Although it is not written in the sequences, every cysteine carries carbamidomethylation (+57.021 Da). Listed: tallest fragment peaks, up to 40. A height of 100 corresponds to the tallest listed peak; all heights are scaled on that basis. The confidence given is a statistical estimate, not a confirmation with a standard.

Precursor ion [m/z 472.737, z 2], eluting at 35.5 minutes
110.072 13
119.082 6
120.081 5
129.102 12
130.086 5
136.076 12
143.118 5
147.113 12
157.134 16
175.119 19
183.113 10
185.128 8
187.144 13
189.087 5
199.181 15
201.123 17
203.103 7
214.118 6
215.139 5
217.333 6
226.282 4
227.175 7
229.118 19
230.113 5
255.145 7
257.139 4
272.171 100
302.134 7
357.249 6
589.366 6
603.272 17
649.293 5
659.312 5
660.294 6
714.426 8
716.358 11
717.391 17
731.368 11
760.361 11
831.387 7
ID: LDISEDPR [very strong, 99%]
Formula: C39H65N11O16
Matched intensity: 42%
Bonds covered: 5 of 7
From protein: non-chaperonin molecular chaperone ATPase (A0A0F7ST05)
Organism: Phaffia rhodozyma
Residues whose order the peaks leave open: S4-D6
Fragment matches:
ion	m/z
y1	175.119
a2	201.123
b2	229.118
y2-NH3	255.145
y2	272.171
y5	603.272
y6	716.358
y7	831.387

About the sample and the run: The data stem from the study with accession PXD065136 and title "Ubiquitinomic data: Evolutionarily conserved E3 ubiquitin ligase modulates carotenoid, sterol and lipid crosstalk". The biological source of the sample is Phaffia rhodozyma. Sample details: strain: CBS 6938; genotype: wild type; material: cells; time: 12 h culture; extract: K-ε-GG ubiquitin remnant peptide enrichment. Digestion protease: trypsin. Spectra were acquired by HCD fragmentation; the instrument was Q Exactive HF-X.